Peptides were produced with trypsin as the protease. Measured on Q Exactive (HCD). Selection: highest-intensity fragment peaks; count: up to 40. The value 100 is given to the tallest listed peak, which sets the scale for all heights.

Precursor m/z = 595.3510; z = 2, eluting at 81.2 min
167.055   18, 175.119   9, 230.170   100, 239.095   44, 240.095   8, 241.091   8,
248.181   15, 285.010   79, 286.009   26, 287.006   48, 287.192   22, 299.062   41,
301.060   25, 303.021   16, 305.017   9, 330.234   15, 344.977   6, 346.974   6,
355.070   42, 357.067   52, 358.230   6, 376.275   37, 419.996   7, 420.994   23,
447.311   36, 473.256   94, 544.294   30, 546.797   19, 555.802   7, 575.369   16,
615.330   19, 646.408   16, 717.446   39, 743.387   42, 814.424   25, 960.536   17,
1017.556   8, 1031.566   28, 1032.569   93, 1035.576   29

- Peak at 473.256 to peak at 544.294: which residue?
  A gap of 71.038 fits alanine (A), residue mass 71.037.

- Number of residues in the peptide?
  It has 8 residues.

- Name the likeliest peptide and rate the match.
  (tmt)-GADAAQAK(tmt) (confidence 0.99)

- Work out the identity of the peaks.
  cleaved tag (230.170) | b1 (287.192) | a2 (330.234) | b2 (358.230) | y1 (376.275) | y2 (447.311) | b3 (473.256) | b4 (544.294) | y3 (575.369) | b5 (615.330) | y4 (646.408) | y5 (717.446) | b6 (743.387) | b7 (814.424)

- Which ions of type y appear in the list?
  y1, y2, y3, y4 and y5.